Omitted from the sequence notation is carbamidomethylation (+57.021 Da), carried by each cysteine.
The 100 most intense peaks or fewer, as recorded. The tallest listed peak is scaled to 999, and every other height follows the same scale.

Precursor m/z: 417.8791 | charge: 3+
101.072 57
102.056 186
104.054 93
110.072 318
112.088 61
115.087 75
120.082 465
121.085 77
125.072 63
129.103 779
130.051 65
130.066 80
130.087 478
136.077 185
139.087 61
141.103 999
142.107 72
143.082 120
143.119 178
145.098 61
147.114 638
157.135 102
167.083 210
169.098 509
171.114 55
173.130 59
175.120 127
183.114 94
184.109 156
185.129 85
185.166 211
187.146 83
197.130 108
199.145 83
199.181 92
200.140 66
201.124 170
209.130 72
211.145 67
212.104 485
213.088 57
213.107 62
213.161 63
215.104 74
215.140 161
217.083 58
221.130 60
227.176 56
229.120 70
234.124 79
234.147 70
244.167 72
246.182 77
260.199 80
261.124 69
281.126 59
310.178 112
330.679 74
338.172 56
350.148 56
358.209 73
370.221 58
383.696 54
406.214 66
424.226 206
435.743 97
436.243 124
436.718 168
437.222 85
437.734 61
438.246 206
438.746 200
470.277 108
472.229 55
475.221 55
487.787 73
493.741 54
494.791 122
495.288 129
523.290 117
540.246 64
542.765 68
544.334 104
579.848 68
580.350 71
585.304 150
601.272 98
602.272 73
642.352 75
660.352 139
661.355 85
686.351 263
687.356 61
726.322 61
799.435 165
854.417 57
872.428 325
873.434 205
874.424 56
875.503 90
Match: PAPNPDHVGGYK [99%]
Calculated monoisotopic mass: 1250.6044 Da
Intensity explained: 41%
Cleavages seen: 8 of 11
Source protein: Electrogenic aspartate/glutamate antiporter SLC25A13, mitochondrial (SLC25A13, Q9UJS0)
Position in protein: 630-641
Fragment ions: immonium H 110.072, y1-H2O 129.103, y1-NH3 130.087, immonium Y 136.077, a2 141.103, a2 iso1 142.107, y1 147.114, b2 169.098, y2 310.178, y6(2+) 330.679, internal-PDH 350.148, y4-H2O 406.214, y4 424.226, y8(2+) 436.718, y8(2+) iso1 437.222, y9(2+) 493.741, y5 523.290, y6 660.352, y6 iso1 661.355, y8-H2O 854.417, y8 872.428, y8 iso1 873.434

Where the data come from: Sampled organism(s): Homo sapiens. Conditions of this sample: method: Q Exactive, LC-MS/MS. The fragments were produced by HCD.